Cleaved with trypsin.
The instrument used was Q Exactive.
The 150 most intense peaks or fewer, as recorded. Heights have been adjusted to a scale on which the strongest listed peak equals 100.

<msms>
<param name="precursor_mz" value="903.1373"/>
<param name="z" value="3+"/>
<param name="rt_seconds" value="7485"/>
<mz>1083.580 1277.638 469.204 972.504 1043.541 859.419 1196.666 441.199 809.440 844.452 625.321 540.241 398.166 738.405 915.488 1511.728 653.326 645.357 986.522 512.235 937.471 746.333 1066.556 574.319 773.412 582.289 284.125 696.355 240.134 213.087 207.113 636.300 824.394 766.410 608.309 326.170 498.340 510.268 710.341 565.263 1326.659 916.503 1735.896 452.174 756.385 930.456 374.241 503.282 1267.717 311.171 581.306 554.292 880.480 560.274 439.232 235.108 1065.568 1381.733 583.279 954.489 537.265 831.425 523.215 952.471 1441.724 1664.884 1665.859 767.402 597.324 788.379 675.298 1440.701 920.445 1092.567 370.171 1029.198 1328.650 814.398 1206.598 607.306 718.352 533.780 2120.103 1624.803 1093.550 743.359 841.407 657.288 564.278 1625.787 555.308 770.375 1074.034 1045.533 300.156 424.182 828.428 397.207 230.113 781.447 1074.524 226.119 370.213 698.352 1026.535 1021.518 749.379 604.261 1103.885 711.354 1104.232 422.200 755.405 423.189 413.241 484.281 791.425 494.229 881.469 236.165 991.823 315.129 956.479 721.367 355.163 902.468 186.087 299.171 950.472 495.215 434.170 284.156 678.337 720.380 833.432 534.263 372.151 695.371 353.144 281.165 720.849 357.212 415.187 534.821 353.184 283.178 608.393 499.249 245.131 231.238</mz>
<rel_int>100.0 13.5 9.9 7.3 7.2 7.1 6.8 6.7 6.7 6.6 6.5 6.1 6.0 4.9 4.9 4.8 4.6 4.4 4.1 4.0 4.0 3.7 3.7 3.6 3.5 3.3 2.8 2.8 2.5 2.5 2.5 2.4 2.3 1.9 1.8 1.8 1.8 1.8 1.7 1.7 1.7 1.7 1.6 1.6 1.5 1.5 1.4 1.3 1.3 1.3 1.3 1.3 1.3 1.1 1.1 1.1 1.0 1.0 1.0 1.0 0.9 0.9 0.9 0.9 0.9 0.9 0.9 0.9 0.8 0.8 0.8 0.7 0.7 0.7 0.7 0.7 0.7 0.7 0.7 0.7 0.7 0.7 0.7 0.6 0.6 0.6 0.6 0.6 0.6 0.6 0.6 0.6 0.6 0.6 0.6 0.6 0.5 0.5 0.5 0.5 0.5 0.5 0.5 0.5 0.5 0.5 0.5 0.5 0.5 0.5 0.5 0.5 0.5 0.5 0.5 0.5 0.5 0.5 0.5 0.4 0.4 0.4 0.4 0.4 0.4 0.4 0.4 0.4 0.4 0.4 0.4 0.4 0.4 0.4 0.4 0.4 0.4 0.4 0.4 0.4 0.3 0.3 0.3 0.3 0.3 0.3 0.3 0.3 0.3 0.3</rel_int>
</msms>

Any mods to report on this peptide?
Modifications to report: none.

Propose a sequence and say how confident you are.
AYPDLDAIIAPDANALPAAAQAAENLK
Confidence in the match: almost certain, 99%

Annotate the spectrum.
y3 (374.241), y4 (503.282), y5 (574.319), y6 (645.357), y7 (773.412), y8 (844.452), y9 (915.488), y10 (986.522), y11 (1083.580), y12 (1196.666), y14 (1381.733), y18 (1735.896), b2 (235.108), b5 (560.274), b6 (675.298), b7 (746.333), b8 (859.419), b9 (972.504), b10 (1043.541), b13 (1326.659), b14 (1440.701), b15 (1511.728), y3-NH3 (357.212), y7-H2O (755.405), y7-NH3 (756.385), y11-H2O (1065.568), y11-NH3 (1066.556), y11-NH3(2+) (533.780), b6-H2O (657.288), b8-H2O (841.407), b9-H2O (954.489), a2 (207.113), a8 (831.425), int(AN) (186.087), int(PD) (213.087), int(PAA) (240.134), int(APD) (284.125), int(NAL) (299.171), int(LDA) (300.156), int(PAAA) (311.171), int(AEN) (315.129), int(PDL) (326.170), int(APDA) (355.163), int(DANA) (372.151), int(IAPD) (397.207), int(PDAN) (398.166), int(LDAI) (413.241), int(PAAAQ) (439.232), int(PDLD) (441.199), int(PDANA) (469.204), int(PAAAQA) (510.268), int(PDLDA) (512.235), int(PDANAL) (582.289), int(PDLDAI) (625.321)

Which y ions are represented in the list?
y3, y4, y5, y6, y7, y8, y9, y10, y11, y12, y14 and y18.